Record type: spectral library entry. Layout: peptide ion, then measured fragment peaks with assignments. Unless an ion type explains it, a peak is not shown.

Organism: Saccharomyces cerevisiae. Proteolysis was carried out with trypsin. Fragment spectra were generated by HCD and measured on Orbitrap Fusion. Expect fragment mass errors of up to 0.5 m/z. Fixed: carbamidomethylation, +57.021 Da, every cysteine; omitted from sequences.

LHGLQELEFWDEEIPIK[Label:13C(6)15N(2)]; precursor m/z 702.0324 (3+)
120.14  77 immonium F
137.06  9 y1-H2O+
155.11  19 y1+
159.05  59 immonium W
183.13  13 y3++
211.14  11 b4++
365.20  100 y3+
366.24  16 y3+ M+1
478.32  15 y4+
549.32  13 b5+
607.32  10 y5+
678.37  38 b6+
679.36  20 b6+ M+1
736.37  13 y6+
791.40  21 b7+
851.42  55 y7+
852.43  23 y7+ M+1
920.42  47 b8+
921.42  30 b8+ M+1
1037.46  24 y8+
1038.44  15 y8+ M+1
1067.51  23 b9+
1068.50  19 b9+ M+1
Probability: 99%